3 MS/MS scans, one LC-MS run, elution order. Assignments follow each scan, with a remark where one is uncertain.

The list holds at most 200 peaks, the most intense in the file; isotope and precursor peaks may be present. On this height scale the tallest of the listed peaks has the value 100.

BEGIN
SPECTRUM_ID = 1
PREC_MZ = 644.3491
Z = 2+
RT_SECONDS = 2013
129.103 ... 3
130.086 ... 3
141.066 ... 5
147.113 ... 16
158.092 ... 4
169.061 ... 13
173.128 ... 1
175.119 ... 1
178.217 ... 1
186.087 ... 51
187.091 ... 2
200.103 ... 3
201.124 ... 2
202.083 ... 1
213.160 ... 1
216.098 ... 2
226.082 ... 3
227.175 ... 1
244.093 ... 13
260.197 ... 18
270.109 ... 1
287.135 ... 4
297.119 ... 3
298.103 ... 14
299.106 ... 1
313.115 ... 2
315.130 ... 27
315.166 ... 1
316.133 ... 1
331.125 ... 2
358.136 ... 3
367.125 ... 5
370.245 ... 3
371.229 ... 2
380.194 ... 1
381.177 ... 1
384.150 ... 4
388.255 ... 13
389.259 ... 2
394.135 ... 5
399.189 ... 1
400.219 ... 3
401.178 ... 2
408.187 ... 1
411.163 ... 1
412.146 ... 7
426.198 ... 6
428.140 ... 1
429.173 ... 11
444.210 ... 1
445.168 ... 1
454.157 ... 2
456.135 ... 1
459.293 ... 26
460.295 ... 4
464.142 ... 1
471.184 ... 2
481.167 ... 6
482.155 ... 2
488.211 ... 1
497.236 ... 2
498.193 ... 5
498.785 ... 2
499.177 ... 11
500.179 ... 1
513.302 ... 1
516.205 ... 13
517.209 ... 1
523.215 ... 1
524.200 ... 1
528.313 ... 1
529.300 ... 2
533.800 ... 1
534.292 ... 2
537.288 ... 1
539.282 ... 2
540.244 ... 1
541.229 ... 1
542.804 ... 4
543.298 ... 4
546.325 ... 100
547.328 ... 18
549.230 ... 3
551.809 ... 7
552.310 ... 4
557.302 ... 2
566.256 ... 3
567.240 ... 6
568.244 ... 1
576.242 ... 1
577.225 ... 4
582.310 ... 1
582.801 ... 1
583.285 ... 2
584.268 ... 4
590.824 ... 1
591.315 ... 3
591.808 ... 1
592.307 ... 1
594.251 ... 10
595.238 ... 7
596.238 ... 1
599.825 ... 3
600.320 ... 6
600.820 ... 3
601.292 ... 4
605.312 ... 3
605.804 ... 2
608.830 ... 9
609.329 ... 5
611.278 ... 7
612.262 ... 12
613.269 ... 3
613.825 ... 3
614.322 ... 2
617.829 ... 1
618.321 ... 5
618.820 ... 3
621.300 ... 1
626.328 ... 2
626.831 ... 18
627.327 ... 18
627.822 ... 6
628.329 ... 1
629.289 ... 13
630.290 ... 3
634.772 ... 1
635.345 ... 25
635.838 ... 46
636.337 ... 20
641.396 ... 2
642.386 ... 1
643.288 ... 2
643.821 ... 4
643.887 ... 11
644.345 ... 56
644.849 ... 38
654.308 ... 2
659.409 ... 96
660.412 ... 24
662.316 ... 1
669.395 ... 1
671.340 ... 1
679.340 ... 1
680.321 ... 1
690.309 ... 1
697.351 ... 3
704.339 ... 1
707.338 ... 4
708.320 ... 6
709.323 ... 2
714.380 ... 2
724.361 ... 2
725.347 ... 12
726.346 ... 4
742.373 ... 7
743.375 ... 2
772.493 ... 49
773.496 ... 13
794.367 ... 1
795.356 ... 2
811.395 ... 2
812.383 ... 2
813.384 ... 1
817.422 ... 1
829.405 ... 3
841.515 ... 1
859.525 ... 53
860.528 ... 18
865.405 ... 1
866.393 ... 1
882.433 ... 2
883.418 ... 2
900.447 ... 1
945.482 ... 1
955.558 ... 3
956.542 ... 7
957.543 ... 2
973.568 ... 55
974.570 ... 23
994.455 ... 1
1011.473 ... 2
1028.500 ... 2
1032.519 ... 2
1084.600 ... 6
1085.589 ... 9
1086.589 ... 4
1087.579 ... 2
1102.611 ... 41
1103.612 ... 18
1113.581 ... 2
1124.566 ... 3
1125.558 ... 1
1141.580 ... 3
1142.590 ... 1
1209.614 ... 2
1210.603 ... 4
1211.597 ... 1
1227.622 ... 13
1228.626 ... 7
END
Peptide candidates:
1. ANENSLLSAQLK: 0.99
Molecular formula: C54H94N16O20
Peak labels:
| m/z | ion |
|---|---|
| 546.325 | y5 |
| 659.409 | y6 |
| 644.345 | precursor 2+ |
| 973.568 | y9 |
| 859.525 | y8 |
| 186.087 | b2 |
| 772.493 | y7 |
| 635.838 | precursor-NH3 2+ |
| 1102.611 | y10 |
| 644.849 | precursor 2+ isotope |
| 315.130 | b3 |
| 459.293 | y4 |
| 635.345 | precursor-H2O 2+ |
| 660.412 | y6 isotope |
| 974.570 | y9 isotope |
| 636.337 | precursor-NH3 2+ isotope |
| 1103.612 | y10 isotope |
| 547.328 | y5 isotope |
| 860.528 | y8 isotope |
| 260.197 | y2 |
| 147.113 | y1 |
| 298.103 | b3-NH3 |
| 244.093 | int NE |
| 388.255 | y3 |
| 516.205 | b5 |
| 629.289 | b6 |
| 773.496 | y7 isotope |
| 169.061 | b2-NH3 |
| 612.262 | b6-NH3 |
| 725.347 | b7-NH3 |
| 429.173 | b4 |
| 499.177 | b5-NH3 |
| 608.830 | y11 2+ |
| 1085.589 | y10-NH3 |
| 742.373 | b7 |
| 551.809 | y10 2+ |
| 956.542 | y9-NH3 |
| 412.146 | b4-NH3 |
| 611.278 | b6-H2O |
| 600.320 | y11-NH3 2+ |
| 1084.600 | y10-H2O |
| 609.329 | y11 2+ isotope |
| 498.193 | b5-H2O |
| 158.092 | a2 |
| 287.135 | a3 |
| 543.298 | y10-NH3 2+ |
| 542.804 | y10-H2O 2+ |
| 552.310 | y10 2+ isotope |
| 460.295 | y4 isotope |
| 1086.589 | y10-NH3 isotope |
| 601.292 | a6 |
| 726.346 | b7-NH3 isotope |
| 599.825 | y11-H2O 2+ |
| 358.136 | int NEN |
| 600.820 | y11-NH3 2+ isotope |
| 630.290 | b6 isotope |
| 400.219 | int LSAQ |
| 829.405 | b8 |
| 130.086 | y1-NH3 |
| 129.103 | y1-H2O |
| 1141.580 | b11 |
| 226.082 | int NE-H2O |
| 200.103 | int AQ |
| 1124.566 | b11-NH3 |
| 613.269 | b6-NH3 isotope |
| 297.119 | b3-H2O |
| 955.558 | y9-H2O |
| 370.245 | y3-H2O |
| 714.380 | a7 |
| 371.229 | y3-NH3 |
| 743.375 | b7 isotope |
| 216.098 | int NE-CO |
| 1028.500 | b10 |
| 957.543 | y9-NH3 isotope |
| 313.115 | int ENS-H2O |
| 883.418 | b9-NH3 |
| 811.395 | b8-H2O |
| 724.361 | b7-H2O |
| 331.125 | int ENS |
| 1011.473 | b10-NH3 |
| 401.178 | a4 |
| 812.383 | b8-NH3 |
| 389.259 | y3 isotope |
| 641.396 | y6-H2O |
| 882.433 | b9-H2O |
| 201.124 | int SL |
| 187.091 | b2 isotope |
| 529.300 | y5-NH3 |
| 444.210 | int ENSL |
| 316.133 | b3 isotope |
| 841.515 | y8-H2O |
| 517.209 | b5 isotope |
| 173.128 | int SL-CO |
| 1142.590 | b11 isotope |
| 813.384 | b8-NH3 isotope |
| 500.179 | b5-NH3 isotope |
| 445.168 | int NENS |
| 528.313 | y5-H2O |
| 202.083 | int NS |
| 411.163 | b4-H2O |
| 642.386 | y6-NH3 |
| 227.175 | int LL |
| 315.166 | int NSL |
| 299.106 | b3-NH3 isotope |
| 488.211 | a5 |
| 900.447 | b9 |

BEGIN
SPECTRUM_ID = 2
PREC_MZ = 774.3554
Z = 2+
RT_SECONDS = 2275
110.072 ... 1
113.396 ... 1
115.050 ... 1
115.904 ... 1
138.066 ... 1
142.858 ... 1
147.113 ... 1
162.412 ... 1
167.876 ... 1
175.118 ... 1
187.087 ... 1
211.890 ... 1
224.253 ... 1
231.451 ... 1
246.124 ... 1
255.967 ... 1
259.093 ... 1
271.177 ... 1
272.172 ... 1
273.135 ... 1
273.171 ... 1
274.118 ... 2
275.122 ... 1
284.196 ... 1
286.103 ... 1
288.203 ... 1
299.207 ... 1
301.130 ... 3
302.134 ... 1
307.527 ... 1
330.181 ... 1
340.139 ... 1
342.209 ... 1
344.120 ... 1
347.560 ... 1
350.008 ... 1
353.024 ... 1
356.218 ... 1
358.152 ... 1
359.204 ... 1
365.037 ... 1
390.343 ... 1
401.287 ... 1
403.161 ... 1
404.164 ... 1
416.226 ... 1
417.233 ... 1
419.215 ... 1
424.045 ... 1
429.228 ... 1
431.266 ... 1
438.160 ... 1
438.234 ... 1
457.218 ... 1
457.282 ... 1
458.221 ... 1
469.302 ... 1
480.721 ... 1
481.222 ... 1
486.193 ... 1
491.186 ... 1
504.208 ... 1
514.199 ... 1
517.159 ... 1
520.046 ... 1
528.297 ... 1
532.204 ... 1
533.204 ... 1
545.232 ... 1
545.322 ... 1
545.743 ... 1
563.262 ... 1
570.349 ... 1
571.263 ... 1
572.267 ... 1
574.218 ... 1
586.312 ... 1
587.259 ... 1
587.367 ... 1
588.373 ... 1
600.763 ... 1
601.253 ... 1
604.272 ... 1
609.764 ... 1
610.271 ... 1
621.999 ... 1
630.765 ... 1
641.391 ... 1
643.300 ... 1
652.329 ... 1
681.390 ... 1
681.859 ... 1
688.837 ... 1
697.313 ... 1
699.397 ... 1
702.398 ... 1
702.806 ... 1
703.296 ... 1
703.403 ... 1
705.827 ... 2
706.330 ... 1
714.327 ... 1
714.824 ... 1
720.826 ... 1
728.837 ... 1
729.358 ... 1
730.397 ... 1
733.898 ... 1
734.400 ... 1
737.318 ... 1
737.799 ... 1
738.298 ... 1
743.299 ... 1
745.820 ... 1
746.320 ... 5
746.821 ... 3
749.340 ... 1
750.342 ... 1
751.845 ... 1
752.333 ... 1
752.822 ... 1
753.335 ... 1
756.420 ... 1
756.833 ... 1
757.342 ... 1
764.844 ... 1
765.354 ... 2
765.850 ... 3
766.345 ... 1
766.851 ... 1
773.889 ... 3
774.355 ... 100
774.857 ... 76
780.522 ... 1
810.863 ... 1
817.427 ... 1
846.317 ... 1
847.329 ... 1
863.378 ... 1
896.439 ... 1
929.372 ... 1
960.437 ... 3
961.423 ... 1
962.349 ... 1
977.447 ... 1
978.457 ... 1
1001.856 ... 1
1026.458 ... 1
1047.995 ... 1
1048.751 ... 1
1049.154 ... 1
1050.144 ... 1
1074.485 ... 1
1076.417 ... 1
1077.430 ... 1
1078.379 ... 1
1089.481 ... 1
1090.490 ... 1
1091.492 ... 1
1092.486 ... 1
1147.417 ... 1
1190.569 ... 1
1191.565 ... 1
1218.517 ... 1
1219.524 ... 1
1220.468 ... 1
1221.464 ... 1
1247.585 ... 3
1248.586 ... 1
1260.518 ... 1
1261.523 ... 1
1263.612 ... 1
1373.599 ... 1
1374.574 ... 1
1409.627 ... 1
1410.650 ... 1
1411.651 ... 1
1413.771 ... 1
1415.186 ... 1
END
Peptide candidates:
1. HYGVNC(+57.02)DDWLLR: 0.99
Molecular formula: C68H98N20O20S
Peak labels:
| m/z | ion |
|---|---|
| 774.355 | precursor 2+ |
| 774.857 | precursor 2+ isotope |
| 960.437 | y7-NH3 |
| 301.130 | b2 |
| 1247.585 | y10 |
| 765.850 | precursor-NH3 2+ |
| 765.354 | precursor-H2O 2+ |
| 705.827 | y11 2+ |
| 1248.586 | y10 isotope |
| 706.330 | y11 2+ isotope |
| 587.367 | y4 |
| 273.135 | a2 |
| 1091.492 | y8 |
| 766.345 | precursor-NH3 2+ isotope |
| 457.218 | b4 |
| 1410.650 | y11 |
| 110.072 | Imm-H |
| 480.721 | y7-NH3 2+ |
| 702.398 | y5 |
| 846.317 | b7 |
| 175.118 | y1 |
| 1411.651 | y11 isotope |
| 302.134 | b2 isotope |
| 977.447 | y7 |
| 1190.569 | y9 |
| 1092.486 | y8 isotope |
| 588.373 | y4 isotope |
| 1373.599 | b11 |
| 481.222 | y7-NH3 2+ isotope |
| 429.228 | a4 |
| 358.152 | b3 |
| 571.263 | b5 |
| 570.349 | y4-NH3 |
| 288.203 | y2 |
| 1191.565 | y9 isotope |
| 401.287 | y3 |
| 458.221 | b4 isotope |
| 766.851 | precursor-NH3 2+ 2nd isotope |
| 340.139 | b3-H2O |
| 1260.518 | b10 |
| 817.427 | y6 |
| 271.177 | y2-NH3 |
| 703.403 | y5 isotope |
| 978.457 | y7 isotope |
| 697.313 | y11-NH3 2+ |
| 1261.523 | b10 isotope |
| 1147.417 | b9 |
| 630.765 | b10 2+ |
| 572.267 | b5 isotope |
| 574.218 | b9 2+ |

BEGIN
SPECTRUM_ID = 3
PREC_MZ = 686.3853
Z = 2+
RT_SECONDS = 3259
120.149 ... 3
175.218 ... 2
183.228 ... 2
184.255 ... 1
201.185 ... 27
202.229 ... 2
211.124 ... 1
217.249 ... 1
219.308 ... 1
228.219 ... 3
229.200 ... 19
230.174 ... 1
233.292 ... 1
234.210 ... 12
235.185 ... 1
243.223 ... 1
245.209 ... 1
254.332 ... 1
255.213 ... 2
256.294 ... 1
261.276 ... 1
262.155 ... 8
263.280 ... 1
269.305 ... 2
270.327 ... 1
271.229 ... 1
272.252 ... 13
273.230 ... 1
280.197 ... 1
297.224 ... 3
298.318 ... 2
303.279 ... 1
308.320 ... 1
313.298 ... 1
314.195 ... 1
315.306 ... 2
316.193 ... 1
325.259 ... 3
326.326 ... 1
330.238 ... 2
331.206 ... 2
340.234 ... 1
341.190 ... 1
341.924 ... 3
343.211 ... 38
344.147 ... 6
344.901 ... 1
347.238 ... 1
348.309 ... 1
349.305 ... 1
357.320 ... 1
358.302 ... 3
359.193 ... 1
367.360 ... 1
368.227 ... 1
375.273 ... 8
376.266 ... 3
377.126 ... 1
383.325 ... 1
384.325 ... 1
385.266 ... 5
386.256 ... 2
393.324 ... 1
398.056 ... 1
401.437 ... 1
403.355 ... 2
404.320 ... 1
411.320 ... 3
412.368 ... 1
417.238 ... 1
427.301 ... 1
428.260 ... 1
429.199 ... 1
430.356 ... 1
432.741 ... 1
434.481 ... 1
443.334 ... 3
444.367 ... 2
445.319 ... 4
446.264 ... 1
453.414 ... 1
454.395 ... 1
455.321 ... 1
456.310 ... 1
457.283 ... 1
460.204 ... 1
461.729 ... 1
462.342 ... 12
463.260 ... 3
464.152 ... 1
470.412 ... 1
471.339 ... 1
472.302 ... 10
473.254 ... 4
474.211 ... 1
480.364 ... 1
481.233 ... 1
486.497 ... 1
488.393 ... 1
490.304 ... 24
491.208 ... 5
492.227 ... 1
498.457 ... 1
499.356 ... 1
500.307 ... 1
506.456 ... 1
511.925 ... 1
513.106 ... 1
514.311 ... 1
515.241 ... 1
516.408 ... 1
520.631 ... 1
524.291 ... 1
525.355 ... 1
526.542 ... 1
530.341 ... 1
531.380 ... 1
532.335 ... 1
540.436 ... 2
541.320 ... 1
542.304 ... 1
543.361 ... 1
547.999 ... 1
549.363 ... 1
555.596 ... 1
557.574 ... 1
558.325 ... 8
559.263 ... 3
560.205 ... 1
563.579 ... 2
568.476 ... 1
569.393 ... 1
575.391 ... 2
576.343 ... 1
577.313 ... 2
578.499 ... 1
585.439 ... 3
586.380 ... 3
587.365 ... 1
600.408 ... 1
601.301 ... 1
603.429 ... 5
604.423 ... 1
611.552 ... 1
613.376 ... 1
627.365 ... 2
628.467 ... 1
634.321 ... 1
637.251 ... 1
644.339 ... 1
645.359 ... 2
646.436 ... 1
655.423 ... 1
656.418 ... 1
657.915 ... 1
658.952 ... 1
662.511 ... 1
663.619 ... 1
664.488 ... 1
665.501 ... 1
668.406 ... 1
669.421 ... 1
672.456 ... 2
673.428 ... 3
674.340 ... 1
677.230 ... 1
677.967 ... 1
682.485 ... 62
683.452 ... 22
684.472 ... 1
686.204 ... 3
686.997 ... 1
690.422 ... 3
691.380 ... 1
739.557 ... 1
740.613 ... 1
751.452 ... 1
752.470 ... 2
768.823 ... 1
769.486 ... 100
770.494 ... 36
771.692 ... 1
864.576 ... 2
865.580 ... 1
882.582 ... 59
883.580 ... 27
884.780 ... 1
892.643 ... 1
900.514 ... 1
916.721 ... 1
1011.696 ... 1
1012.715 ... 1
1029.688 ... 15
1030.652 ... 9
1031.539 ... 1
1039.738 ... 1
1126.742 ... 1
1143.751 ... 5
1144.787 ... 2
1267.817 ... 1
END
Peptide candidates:
1. DLNFLSPISLPR: 0.60
2. none of these: 0.40
Peak labels:
| m/z | ion |
|---|---|
| 751.452 | y7-H2O |
| 368.227 | y3-NH3 |

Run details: Recorded for this sample: run type: standard. Ion dissociation was performed by HCD. Source: synthetic peptides.